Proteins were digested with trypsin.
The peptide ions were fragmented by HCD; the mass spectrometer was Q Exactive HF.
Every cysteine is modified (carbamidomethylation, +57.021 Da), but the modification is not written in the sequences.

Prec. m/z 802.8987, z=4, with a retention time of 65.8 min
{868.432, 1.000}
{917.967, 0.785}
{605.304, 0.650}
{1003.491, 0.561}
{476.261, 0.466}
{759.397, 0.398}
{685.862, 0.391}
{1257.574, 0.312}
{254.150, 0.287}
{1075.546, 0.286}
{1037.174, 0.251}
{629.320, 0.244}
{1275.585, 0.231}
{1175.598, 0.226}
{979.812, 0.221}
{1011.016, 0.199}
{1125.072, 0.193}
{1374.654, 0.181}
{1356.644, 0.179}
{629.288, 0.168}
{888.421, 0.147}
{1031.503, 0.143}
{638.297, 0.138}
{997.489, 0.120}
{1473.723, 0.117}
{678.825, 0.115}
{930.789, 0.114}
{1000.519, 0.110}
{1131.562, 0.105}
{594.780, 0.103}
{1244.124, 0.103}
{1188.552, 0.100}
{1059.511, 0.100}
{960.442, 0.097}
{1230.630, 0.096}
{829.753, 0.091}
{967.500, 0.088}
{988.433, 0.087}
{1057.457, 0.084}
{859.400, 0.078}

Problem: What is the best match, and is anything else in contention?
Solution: VTAFDSTHTVESVVMSFIVNRPADEPGFR - confident

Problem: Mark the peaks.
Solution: 868.432 = y(15)++; 917.967 = y(16)++; 605.304 = y(5)+; 1003.491 = y(27)+++; 476.261 = y(4)+; 759.397 = y(13)++; 685.862 = y(12)++; 1257.574 = b(12)-H2O+; 254.150 = b(3)-H2O+; 1075.546 = y(19)++; 1037.174 = y(28)+++; 629.320 = y(11)++; 1275.585 = b(12)+; 1175.598 = y(21)++; 979.812 = y(26)+++; 1011.016 = y(18)++; 1125.072 = y(20)++; 1374.654 = b(13)+; 1356.644 = b(13)-H2O+; 629.288 = b(12)-H2O++; 888.421 = y(8)+; 638.297 = b(12)++; 1473.723 = b(14)+; 678.825 = b(13)-H2O++; 930.789 = y(25)+++; 594.780 = b(11)++; 1244.124 = y(22)++; 1188.552 = b(11)+; 1059.511 = b(10)+; 960.442 = b(9)+; 829.753 = y(22)+++; 967.500 = y(17)++; 859.400 = b(8)+

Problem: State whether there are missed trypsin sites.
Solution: No site was missed.

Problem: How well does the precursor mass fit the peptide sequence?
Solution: From the calculated m/z, 802.8988, an error of -0.1 ppm follows.

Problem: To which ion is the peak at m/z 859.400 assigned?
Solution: Assignment for m/z 859.400: b(8)+, i.e. the first 8 residues (VTAFDSTH), charge 1+.

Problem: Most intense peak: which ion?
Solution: m/z 868.432 represents y(15)++, namely the last 15 residues (MSFIVNRPADEPGFR), charge 2+.